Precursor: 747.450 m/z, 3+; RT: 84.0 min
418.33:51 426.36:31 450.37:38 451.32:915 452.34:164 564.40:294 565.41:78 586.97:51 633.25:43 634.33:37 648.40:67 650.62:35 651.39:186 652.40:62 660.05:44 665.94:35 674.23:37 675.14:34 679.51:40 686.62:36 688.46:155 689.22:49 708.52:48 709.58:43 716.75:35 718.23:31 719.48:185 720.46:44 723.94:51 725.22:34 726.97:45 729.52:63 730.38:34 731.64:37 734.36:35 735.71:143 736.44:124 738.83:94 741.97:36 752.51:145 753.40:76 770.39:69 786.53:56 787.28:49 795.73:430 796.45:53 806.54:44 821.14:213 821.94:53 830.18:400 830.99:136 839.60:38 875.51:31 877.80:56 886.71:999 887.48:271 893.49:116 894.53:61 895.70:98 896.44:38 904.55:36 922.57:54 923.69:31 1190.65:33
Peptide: [TMTpro]-ISTISSPSLQGLTSLK[TMTpro]
ID confidence: almost certain, 99%
Mods: a TMTpro tag on the N-terminus and a TMTpro tag on K16; Elemental formula: C87[13C]14H176N20[15N]4O31; Calculated mass: 2239.3284 Da; Share of listed intensity explained: 66%; Order taken from the database: S2-I4, P7-L9
Labelled peaks: 451.32: y1, 564.40: y2, 651.39: y3, 752.51: y4, 922.57: y6, 418.33: b1, 719.48: b4, 806.54: b5, 893.49: b6, 1190.65: b9, 688.46: b11^2, 795.73: b13^2, 895.70: b15^2, 904.55: y6-18, 875.51: b6-18, 830.18: b14-18^2, 886.71: b15-18^2, 452.34: y1 iso1, 565.41: y2 iso1, 652.40: y3 iso1, 720.46: b4 iso1, 753.40: y4 iso1, 894.53: b6 iso1, 923.69: y6 iso1

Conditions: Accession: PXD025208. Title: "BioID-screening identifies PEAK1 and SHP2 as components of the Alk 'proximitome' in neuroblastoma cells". The biological source of the sample is Homo sapiens. Sample details: strain: neuroblastoma cell line expressing inducible ALK-BirA*; material: cells; extract: streptavidin pull-down of biotinylated proteins. Digestion protease: trypsin. Instrument = Orbitrap Fusion Lumos; fragmentation = CID. MS2 resolution: low (0.5 m/z tolerance).